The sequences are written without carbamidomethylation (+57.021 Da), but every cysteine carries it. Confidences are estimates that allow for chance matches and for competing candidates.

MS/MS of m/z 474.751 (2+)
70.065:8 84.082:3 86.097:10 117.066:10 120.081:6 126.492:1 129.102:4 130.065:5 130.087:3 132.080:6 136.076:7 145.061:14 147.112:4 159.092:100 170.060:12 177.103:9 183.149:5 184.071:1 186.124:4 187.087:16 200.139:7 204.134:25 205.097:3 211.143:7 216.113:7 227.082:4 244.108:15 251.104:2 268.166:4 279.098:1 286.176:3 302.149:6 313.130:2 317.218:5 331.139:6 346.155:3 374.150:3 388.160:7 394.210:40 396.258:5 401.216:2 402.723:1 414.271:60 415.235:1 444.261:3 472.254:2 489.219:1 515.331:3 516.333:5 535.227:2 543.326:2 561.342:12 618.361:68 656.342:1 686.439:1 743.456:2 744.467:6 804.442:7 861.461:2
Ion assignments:
imm(P)	70.07
imm(K-NH3)	84.08
imm(L/I)	86.10
a2	117.07
imm(F)	120.08
y1-H2O	129.10
y1-NH3	130.09
b2	145.06
y1	147.11
imm(W)	159.09
GF-CO internal	177.10
PL-CO internal	183.15
y2-H2O	186.12
y2	204.13
GF internal	205.10
PL internal	211.14
GW-CO internal	216.11
GW internal	244.11
PLG internal	268.17
GFP internal	302.15
b3-H2O	313.13
y3	317.22
b3	331.14
b4	388.16
y7-NH3 2+	394.21
y4-H2O	396.26
y7 2+	402.72
y4	414.27
GFPL internal	415.24
b5	535.23
y5	561.34
y6	618.36
y7	804.44
y8	861.46
Candidates:
1) SGWGFPLGK: 99%
Molecular formula: C46H65N11O11
Theoretical neutral mass: 947.4865 Da
Cleavages seen: 8 of 8
Source protein: BTB domain-containing protein (SMACR_07310, A0A8S8ZHR1)
Residues: 1434-1442
Species: Sordaria macrospora
Measured neutral mass: 947.487 Da

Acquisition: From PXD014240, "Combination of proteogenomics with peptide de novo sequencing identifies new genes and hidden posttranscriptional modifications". Organism: Sordaria macrospora. The sample: strain: R19027 (wild type); genotype: wild type; genome: PRJNA391581; material: mycelium; time: 7 days; medium: BMM liquid medium; method: trypsin digestion, pH 8. Enzymatic digestion was performed using trypsin.